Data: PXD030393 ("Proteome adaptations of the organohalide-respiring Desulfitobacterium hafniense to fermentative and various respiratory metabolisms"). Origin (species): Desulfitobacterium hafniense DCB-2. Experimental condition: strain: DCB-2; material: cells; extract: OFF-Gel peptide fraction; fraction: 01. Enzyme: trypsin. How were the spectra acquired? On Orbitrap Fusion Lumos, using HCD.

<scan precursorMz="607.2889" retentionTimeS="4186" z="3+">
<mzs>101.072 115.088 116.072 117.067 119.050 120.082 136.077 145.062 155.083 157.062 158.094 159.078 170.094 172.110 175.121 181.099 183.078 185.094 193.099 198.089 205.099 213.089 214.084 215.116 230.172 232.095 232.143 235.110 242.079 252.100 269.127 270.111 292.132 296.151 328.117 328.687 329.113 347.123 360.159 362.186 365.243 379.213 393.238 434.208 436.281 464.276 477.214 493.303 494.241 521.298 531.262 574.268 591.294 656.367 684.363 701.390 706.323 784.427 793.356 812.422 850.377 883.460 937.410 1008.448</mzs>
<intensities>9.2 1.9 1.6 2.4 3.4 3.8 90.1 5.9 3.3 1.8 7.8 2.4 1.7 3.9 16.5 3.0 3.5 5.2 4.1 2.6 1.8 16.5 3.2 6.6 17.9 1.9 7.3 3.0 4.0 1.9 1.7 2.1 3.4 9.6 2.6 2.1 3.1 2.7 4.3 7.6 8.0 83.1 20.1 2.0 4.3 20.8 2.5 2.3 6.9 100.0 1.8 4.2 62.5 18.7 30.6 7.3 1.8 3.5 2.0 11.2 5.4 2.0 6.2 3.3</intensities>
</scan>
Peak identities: 175.12 y1 +R, 232.14 y2 +G, 379.21 y3 +F, 494.24 y4 +D, 591.29 y5 +P, 296.15 y5++, 706.32 y6 +D, 793.36 y7 +S, 850.38 y8 +G, 937.41 y9 +S, 1008.45 y10 +A, 393.24 b1 +[TMT6plex]-Y, 464.28 b2 +A, 521.30 b3 +G, 684.36 b4 +Y, 812.42 b5 +Q, 883.46 b6 +A, 158.09 y1-NH3, 215.12 y2-NH3, 362.19 y3-NH3, 477.21 y4-NH3, 574.27 y5-NH3, 365.24 a1, 436.28 a2, 493.30 a3, 656.37 a4, 784.43 a5, 117.07 internal SG-CO, 145.06 internal SG, 159.08 internal AS, 185.09 internal DP-CO, 205.10 internal FG, 213.09 internal DP, 214.08 internal SGS-H2O, 232.10 internal SGS, 292.13 internal YQ, 328.12 internal DPD, 347.12 internal SGSD, 360.16 internal PDF, 101.07 imm Q, 120.08 imm F, 136.08 imm Y, 230.17 whole tag
Proposed peptide: [TMT6plex]-YAGYQASGSDPDFGR (0.99)
Modifications: a TMT 6/10/11-plex tag on the N-terminus | Formula: C77[13C]4H115N20[15N]O27 | Monoisotopic mass: 1818.8376 Da | Explained intensity: 91% | Source protein: Urocanate reductase (Dhaf_4309, B8FUP4) | Species: Desulfitobacterium hafniense | Observed mass: 1818.845 Da | Stretches of unproven order: none